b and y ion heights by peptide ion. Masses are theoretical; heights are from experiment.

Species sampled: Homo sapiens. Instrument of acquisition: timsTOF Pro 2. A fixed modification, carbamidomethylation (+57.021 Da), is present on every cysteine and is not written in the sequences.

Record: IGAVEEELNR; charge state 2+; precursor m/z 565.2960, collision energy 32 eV
[
242.150   14 [b3]
289.162   15 [y2]
341.218   25 [b4]
402.246   18 [y3]
470.261   11 [b5]
531.289   13 [y4]
660.331   35 [y5]
728.346   20 [b7]
789.374   100 [y6]
841.430   11 [b8]
888.442   28 [y7]
959.479   15 [y8]
1016.501   18 [y9]
]

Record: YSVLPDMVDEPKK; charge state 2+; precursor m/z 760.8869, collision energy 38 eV
[
350.171   100 [b3]
463.255   47 [b4]
560.308   43 [b5]
675.335   43 [b6]
1058.519   51 [y9]
1149.513   33 [b10]
1171.603   29 [y10]
1357.703   31 [y12]
]

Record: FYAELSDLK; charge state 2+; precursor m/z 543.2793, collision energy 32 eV
[
260.197   50 [y2]
462.256   75 [y4]
575.340   76 [y5]
704.383   81 [y6]
775.420   100 [y7]
938.483   44 [y8]
]

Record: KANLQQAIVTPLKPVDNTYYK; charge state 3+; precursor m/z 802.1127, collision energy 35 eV
[
377.714   46 [b7 2+]
427.266   64 [b4]
434.256   100 [b8 2+]
500.243   87 [y8 2+]
683.383   54 [b6]
688.330   61 [y5]
719.882   49 [y12 2+]
769.417   74 [y13 2+]
801.490   13 [b15 2+]
803.357   23 [y6]
867.505   70 [b8]
966.573   40 [b9]
999.478   67 [y8]
1067.621   60 [b10]
]

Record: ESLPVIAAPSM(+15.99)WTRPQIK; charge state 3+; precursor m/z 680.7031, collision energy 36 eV
[
427.219   37 [b4]
485.308   39 [y4]
630.332   100 [y10 2+]
701.369   29 [y12 2+]
757.911   65 [y13 2+]
807.445   84 [y14 2+]
855.972   69 [y15 2+]
1075.572   20 [y8]
1162.604   65 [y9]
1259.656   42 [y10]
1401.731   41 [y12]
]